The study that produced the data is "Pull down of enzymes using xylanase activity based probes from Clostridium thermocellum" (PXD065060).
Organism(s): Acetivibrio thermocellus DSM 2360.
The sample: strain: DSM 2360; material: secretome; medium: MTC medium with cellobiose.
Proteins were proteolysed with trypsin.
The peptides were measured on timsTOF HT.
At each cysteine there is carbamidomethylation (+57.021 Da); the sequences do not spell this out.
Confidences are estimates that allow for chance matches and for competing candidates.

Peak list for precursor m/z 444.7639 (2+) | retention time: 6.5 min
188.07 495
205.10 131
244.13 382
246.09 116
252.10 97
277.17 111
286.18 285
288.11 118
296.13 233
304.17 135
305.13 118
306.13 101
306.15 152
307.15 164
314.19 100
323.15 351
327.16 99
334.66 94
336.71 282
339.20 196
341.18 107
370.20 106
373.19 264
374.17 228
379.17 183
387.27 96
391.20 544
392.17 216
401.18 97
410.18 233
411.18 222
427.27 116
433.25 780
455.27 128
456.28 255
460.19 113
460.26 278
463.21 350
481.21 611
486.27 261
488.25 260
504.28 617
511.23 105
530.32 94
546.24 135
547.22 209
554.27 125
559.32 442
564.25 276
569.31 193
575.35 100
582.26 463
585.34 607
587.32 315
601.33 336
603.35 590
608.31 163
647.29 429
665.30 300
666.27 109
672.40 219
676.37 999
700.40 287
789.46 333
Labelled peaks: 286.18 -> y3 +PVA, 433.25 -> y4 +F, 676.37 -> y6 +DK, 789.46 -> y7 +I, 456.28 -> b4, 603.35 -> b5 +F, 700.40 -> b6 +P, 585.34 -> b5-H2O, 575.35 -> a5, 391.20 -> internal-DKF, 488.25 -> internal-DKFP, 504.28 -> internal-IDKF
Candidate: VIDKFPVA (prob. 0.95)
Modifications: none
Theoretical neutral mass: 887.5117 Da
Precursor error: +1.8 ppm
From protein: Beta-xylanase (Cthe_0912, A3DDW7)
Residues: 790-797
Organism: Acetivibrio thermocellus